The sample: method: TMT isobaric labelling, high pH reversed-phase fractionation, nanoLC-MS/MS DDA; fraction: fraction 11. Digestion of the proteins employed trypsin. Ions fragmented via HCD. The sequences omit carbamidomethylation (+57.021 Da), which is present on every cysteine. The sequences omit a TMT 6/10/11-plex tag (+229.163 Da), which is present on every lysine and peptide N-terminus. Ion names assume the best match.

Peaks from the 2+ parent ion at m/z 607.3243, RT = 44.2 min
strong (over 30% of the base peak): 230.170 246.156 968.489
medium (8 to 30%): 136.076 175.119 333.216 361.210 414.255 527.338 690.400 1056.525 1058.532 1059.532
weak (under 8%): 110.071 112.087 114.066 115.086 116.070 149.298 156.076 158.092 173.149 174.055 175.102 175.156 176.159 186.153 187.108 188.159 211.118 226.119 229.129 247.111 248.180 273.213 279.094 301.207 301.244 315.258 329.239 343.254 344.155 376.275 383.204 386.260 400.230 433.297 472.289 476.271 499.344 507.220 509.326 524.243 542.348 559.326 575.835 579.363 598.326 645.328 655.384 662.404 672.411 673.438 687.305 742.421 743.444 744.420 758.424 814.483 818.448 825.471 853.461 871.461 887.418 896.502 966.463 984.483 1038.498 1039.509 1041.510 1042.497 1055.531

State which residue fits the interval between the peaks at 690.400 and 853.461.
The residue matching the gap of 163.061 is tyrosine (Y), residue mass 163.063.

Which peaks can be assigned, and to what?
175.119 y1 +R, 246.156 y2 +A, 524.243 y4 +YD, 687.305 y5 +Y, 344.155 y5^2+, 887.418 y7 +SL, 414.255 b2 +PS, 527.338 b3 +L, 690.400 b4 +Y, 853.461 b5 +Y, 968.489 b6 +D, 1039.509 b7 +A, 158.092 y1-NH3, 229.129 y2-NH3, 507.220 y4-NH3, 509.326 b3-H2O, 386.260 a2, 499.344 a3, 662.404 a4, 825.471 a5, 598.326 p-H2O^2+, 279.094 int(YD), 112.087 immonium R-NH3, 136.076 immonium Y, 230.170 tag ion

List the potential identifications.
PSLYYDAR
Match confidence: very high, 99%

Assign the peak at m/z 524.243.
The signal at m/z 524.243 corresponds to y4, namely the last 4 residues (YDAR), charge 1+.